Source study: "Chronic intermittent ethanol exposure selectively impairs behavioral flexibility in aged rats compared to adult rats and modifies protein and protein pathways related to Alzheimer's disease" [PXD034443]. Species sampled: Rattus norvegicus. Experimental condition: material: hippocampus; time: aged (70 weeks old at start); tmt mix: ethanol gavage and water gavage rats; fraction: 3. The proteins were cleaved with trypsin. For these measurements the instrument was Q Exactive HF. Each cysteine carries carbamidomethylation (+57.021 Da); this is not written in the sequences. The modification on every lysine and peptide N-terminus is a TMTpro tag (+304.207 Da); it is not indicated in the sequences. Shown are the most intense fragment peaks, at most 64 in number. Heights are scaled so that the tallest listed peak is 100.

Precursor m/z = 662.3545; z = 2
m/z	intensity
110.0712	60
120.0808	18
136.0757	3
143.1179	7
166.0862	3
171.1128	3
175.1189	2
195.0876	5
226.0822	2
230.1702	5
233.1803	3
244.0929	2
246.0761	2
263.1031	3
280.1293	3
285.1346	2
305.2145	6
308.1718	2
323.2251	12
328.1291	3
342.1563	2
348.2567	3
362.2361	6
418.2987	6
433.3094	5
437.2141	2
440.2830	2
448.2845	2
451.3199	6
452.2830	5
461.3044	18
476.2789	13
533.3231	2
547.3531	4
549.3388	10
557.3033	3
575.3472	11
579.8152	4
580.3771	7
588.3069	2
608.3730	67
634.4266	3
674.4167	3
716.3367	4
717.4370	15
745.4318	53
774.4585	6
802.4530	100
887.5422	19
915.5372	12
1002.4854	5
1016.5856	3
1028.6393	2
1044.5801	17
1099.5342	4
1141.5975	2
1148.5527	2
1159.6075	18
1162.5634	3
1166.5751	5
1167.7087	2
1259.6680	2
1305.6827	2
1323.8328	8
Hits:
- GVFHGIENF, confident, 99%
PTMs: only the fixed ones
Explained intensity: 74%
Backbone bonds with an ion: 8 of 8
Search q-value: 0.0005
Species: Rattus norvegicus
Specificity: one end was not made by the enzyme
Stretches of unproven order: none
Fragment matches: 802.45 [b5]; 608.37 [b3]; 110.07 [imm(H)]; 745.43 [b4]; 887.54 [a6]; 461.30 [b2]; 120.08 [imm(F)]; 1044.58 [b7]; 717.44 [a4]; 915.54 [b6]; 580.38 [a3]; 143.12 [GI-CO internal]; 362.24 [b1]; 305.21 [whole tag]; 774.46 [a5]; 433.31 [a2]; 195.09 [HG internal]; 579.82 [b8²⁺]; 716.34 [y6]; 171.11 [GI internal]; 166.09 [y1]; 263.10 [y2-NH3]; 1016.59 [a7]; 280.13 [y2]; 226.08 [EN-H2O internal]; 244.09 [EN internal]; 437.21 [HGIE internal]; 308.17 [HGI internal]; 285.13 [FH internal]; 1141.60 [b8-NH3]; 342.16 [FHG internal]